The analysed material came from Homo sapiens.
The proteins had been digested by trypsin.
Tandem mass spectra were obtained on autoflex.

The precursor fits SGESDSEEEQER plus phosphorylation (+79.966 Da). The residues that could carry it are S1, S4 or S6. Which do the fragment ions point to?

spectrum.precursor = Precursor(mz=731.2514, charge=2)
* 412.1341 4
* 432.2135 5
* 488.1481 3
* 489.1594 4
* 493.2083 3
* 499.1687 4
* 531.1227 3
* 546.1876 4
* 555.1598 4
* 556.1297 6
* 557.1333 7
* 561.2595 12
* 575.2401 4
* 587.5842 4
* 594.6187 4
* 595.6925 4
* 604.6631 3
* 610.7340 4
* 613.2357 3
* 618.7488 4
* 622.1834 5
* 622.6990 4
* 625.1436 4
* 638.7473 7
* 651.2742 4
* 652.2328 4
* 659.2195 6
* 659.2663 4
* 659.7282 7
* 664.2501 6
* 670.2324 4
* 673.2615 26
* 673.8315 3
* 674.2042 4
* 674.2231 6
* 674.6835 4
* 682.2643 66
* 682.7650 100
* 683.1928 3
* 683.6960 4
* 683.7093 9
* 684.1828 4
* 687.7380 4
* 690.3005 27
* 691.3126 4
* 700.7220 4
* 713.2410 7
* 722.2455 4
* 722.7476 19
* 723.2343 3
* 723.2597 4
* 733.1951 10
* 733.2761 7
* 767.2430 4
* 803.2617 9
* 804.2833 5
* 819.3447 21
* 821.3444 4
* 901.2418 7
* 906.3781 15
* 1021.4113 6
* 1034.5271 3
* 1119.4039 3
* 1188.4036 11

Site = S4; peptide = SGES[Phospho]DSEEEQER. Take b5 at 556.1297, y7 at 906.3781 and y8 at 1021.4113: this evidence fits S4 and not S6. For y10²⁺ at 659.2195, y11²⁺ at 687.7380 and y9 at 1188.4036, S4 gives a match and placement on S1 gives none.

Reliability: 99%
Marked peaks:
ion	m/z
y3	432.21
y4	561.26
y5	690.30
y6	819.34
y7	906.38
y8	1021.41
y9	1188.40
y10²⁺	659.22
y11²⁺	687.74
b5	556.13
b8	901.24
y11-H3PO4²⁺	638.75
b6-H2O	625.14
b7-H3PO4	674.22
b8-H3PO4	803.26
precursor-H3PO4²⁺	682.26
precursor-H2O²⁺	722.25
precursor-NH3²⁺	722.75
precursor-H3PO4²⁺+i	682.77